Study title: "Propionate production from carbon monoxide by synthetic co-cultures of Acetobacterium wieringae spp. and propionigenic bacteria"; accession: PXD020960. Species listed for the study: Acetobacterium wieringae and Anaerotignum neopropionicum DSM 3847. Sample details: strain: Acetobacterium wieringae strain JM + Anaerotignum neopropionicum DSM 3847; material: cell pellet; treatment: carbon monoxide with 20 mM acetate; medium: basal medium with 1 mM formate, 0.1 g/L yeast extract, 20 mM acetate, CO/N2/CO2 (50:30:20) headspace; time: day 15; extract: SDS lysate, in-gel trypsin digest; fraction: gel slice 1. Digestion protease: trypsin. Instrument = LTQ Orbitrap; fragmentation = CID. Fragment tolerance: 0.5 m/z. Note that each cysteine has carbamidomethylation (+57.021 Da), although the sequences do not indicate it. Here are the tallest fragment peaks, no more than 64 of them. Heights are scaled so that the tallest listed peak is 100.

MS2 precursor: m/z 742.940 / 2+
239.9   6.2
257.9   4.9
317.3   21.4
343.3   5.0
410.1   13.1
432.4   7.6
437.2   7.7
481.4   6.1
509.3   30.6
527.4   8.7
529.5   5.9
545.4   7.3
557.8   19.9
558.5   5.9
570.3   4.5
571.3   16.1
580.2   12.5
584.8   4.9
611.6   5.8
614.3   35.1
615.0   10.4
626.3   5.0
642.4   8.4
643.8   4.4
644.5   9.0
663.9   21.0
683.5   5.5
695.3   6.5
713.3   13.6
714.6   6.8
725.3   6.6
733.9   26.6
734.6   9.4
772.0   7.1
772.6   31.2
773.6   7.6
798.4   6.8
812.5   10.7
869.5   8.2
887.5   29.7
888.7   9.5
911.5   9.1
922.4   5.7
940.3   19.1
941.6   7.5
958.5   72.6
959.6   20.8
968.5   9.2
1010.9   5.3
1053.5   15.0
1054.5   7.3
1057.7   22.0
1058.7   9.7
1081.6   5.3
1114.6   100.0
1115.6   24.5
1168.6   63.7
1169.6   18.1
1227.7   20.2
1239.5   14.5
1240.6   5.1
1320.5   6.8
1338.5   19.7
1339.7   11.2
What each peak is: b3-18 (239.9); y3 (317.3); a4 (343.3); b5-18 (410.1); y4 (432.4); b6-18 (509.3); b6 (527.4); y10^2+ (529.5); y5 (545.4); y11^2+ (557.8); a7 (570.3); b7-18 (580.2); y12^2+ (614.3); y6-18 (626.3); y6 (644.5); y13^2+ (663.9); b8-18 (695.3); b8 (713.3); y14^2+ (714.6); precursor-18^2+ (733.9); y7 (772.6); y7 13C (773.6); y8-18 (869.5); y8 (887.5); y8 13C (888.7); b10-18 (922.4); b10 (940.3); y9 (958.5); y9 13C (959.6); b11 (1053.5); b11 13C (1054.5); y10 (1057.7); y10 13C (1058.7); y11 (1114.6); y11 13C (1115.6); b12 (1168.6); b12 13C (1169.6); y12 (1227.7); b13 (1239.5); b13 13C (1240.6); b14 (1338.5); b14 13C (1339.7)
Top hit: GTVLGVADKVIDAVK
Confidence in the match: very strong
Competing matches: none in contention
Molecular formula: C66H117N17O21
Observed mass: 1483.865 Da